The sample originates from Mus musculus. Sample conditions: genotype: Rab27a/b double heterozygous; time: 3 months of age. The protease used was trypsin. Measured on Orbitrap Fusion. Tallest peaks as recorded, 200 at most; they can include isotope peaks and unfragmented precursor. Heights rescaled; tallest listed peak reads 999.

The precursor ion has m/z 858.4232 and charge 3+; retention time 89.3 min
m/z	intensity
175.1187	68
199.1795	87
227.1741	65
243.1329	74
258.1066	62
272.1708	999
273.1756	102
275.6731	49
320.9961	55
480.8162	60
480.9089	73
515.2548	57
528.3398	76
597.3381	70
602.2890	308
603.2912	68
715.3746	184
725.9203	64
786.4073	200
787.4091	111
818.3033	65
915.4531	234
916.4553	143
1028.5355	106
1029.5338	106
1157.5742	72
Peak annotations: 175.1187 y1, 272.1708 y2, 515.2548 y4, 602.2890 y5, 715.3746 y6, 786.4073 y7, 915.4531 y8, 1028.5355 y9, 1157.5742 y10, 227.1741 b2, 528.3398 b5, 199.1795 a2, 243.1329 internal-EL, 258.1066 internal-EQ, 273.1756 y2 isotope, 603.2912 y5 isotope, 787.4091 y7 isotope, 916.4553 y8 isotope, 1029.5338 y9 isotope
Candidate peptides:
1. LLSTLAEESSEQQELEALSQDPR, 99%
PTMs: none
Chemical formula: C107H177N29O44
Explained intensity: 88%
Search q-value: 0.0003
Organism: Mus musculus
Precursor neutral mass: 2572.248 Da
Order not fixed by the main ion series: S3-L5, A6-Q13, Q20-D21